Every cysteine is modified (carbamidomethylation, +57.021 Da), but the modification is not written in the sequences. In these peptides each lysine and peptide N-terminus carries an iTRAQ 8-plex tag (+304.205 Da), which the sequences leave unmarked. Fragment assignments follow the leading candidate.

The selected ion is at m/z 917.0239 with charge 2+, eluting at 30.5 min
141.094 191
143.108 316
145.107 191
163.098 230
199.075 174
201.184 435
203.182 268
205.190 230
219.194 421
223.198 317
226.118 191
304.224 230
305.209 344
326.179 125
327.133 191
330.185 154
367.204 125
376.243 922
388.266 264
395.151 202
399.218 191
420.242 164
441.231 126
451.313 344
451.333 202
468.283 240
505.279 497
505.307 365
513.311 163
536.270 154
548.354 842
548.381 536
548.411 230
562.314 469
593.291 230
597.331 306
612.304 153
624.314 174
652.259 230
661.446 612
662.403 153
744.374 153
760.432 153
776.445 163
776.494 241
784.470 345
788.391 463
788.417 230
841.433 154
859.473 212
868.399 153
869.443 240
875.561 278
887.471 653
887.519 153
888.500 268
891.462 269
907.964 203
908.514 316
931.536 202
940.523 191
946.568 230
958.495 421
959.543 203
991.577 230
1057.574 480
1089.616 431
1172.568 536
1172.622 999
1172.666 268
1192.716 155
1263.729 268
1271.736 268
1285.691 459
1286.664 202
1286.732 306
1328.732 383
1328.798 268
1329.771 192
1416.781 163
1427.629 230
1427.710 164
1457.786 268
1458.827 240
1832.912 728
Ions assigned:
mz,ion
451.313,y1
548.381,y2
661.446,y3
776.494,y4
875.561,y5
1271.736,y9
1328.798,y10
1457.786,y11
376.243,b1
562.314,b3
788.417,b5
887.471,b6
1057.574,b8
1172.622,b9
1285.691,b10
908.514,precursor-NH3²⁺
ID: AEGPEVAVDLPK (prob. 99%)
Modified residues: only the fixed ones; Elemental formula: C68[13C]14H137N19[15N]2O25; Precursor mass error: -9.4 ppm; Matched intensity: 29%; Protein: AHNAK nucleoprotein (AHNAK, A0ABI8ARF9); Organism: Felis catus; Residues whose order the peaks leave open: P4-E5

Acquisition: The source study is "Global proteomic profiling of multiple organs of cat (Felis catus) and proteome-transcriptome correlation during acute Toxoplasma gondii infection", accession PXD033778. Source organism: Felis catus. Experimental condition: time: 7 days post-infection. enzyme=trypsin. For these measurements the instrument was TripleTOF 5600.